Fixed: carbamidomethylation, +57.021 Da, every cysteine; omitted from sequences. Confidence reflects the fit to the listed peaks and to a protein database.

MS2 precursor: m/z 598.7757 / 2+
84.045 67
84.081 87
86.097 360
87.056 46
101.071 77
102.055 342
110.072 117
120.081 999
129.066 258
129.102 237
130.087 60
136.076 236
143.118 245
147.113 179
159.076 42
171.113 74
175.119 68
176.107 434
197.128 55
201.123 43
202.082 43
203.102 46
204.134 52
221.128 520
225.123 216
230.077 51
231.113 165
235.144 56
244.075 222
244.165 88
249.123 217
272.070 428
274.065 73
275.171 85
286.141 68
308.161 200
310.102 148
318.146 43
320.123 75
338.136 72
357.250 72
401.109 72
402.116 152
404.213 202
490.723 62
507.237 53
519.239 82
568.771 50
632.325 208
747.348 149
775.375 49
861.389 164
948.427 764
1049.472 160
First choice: FTSNDLDEGAK
Match confidence: almost certain, 99%
Modifications: none
Formula: C50H77N13O21
Calculated monoisotopic mass: 1195.5357 Da
Explained intensity: 64%
Bond coverage: 9 of 10
Peak labels:
120.08 → imm F
948.43 → y9
221.13 → a2
86.10 → imm L/I
102.06 → imm E
129.07 → int(GA)
129.10 → y1-H2O
249.12 → b2
632.33 → y6
404.21 → y4
308.16 → a3
147.11 → y1
231.11 → b2-H2O
861.39 → y8
1049.47 → y10
747.35 → y7
84.08 → imm K-NH3
275.17 → y3
519.24 → y5
101.07 → int(GA-CO)
84.05 → imm E-H2O
130.09 → y1-NH3
230.08 → int(ND)
87.06 → imm N
202.08 → int(SN)
318.15 → b3-H2O
201.12 → y2-NH3

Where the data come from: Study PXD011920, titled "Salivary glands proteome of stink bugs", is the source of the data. Recorded for this sample: material: salivary glands (mature females); extract: soluble protein, trypsin digest. The protein sample was treated with trypsin for digestion. MS instrument: Q Exactive Plus.